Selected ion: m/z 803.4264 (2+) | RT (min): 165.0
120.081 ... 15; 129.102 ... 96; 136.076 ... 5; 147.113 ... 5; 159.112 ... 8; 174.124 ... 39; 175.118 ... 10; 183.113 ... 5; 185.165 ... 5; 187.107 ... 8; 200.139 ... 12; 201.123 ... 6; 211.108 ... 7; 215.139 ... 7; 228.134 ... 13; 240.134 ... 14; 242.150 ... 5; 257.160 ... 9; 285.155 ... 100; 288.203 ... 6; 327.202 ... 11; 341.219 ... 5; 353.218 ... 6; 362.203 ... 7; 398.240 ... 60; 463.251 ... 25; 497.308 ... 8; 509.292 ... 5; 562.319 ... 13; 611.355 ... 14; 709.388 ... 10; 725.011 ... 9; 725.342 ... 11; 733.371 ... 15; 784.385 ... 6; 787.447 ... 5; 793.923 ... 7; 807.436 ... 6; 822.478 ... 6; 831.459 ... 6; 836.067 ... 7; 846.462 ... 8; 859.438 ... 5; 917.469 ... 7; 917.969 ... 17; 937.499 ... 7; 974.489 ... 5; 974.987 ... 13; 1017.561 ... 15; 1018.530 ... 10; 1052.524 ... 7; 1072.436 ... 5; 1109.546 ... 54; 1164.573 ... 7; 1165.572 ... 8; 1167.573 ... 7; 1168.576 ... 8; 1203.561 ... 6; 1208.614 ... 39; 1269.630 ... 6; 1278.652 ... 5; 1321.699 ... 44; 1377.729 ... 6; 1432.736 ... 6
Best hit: (cam)-VQLVGDDLFVTNTK
Match confidence: moderate
Measured neutral mass: 1604.838 Da
Fragment matches: immonium F at 120.081, a1 at 129.102, y1 at 147.113, int. VT-H2O at 183.113, int. VT at 201.123, int. QL at 242.150, a2 at 257.160, b2 at 285.155, int. QLV at 341.219, y3 at 362.203, b3 at 398.240, y4 at 463.251, b4 at 497.308, y5 at 562.319, y6 at 709.388, b7 at 784.385, y7 at 822.478, y8 at 937.499, y9 at 1052.524, y10 at 1109.546, y11 at 1208.614, y12 at 1321.699, y13-NH3 at 1432.736

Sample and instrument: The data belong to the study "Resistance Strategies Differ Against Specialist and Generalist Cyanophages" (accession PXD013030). Experimental condition: organism: Synechococcus; treatment: uninfected. Digestion of the proteins employed trypsin. Spectra were recorded on Q Exactive using HCD fragmentation.